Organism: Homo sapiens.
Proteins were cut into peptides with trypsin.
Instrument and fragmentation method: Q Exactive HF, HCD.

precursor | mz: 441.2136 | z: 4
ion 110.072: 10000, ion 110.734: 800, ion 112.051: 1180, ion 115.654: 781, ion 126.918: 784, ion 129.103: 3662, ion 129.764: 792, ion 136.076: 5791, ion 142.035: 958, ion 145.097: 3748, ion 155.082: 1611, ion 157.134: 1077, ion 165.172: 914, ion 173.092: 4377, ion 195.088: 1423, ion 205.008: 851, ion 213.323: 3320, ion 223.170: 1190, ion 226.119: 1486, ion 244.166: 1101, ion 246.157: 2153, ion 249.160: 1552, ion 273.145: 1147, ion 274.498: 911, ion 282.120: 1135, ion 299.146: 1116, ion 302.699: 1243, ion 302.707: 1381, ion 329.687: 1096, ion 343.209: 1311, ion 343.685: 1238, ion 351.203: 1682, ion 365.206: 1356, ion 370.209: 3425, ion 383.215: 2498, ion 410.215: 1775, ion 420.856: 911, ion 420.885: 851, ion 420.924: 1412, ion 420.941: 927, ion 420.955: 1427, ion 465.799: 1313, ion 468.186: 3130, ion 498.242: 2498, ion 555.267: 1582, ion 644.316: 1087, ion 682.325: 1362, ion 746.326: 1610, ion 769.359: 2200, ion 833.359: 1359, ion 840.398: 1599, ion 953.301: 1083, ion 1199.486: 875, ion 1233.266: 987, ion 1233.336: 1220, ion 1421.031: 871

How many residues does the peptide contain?
Length: 16 residues.

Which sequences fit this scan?
1. HGSKYLATASTM[Oxidation]DHAR, probability 99%

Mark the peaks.
y2 (246.16); y3 (383.22); y4 (498.24); y6 (746.33); y7 (833.36); b2 (195.09); b3 (282.12); b4 (410.22); b6^2 (343.69); y3-H2O (365.21); y6-CH4SO (682.33); y7-CH4SO (769.36); y8-CH4SO (840.40); b5-H2O (555.27); immonium H (110.07); immonium Y (136.08)

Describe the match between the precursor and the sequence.
Calculated m/z 441.2139 implies an error of -0.6 ppm.

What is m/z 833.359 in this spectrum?
Assignment for m/z 833.359: y7, i.e. the last 7 residues (STMDHAR), charge 1+.

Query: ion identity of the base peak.
The signal at m/z 110.072 corresponds to immonium H, namely the immonium ion of histidine.

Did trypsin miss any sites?
Yes: after K4 (1 in all).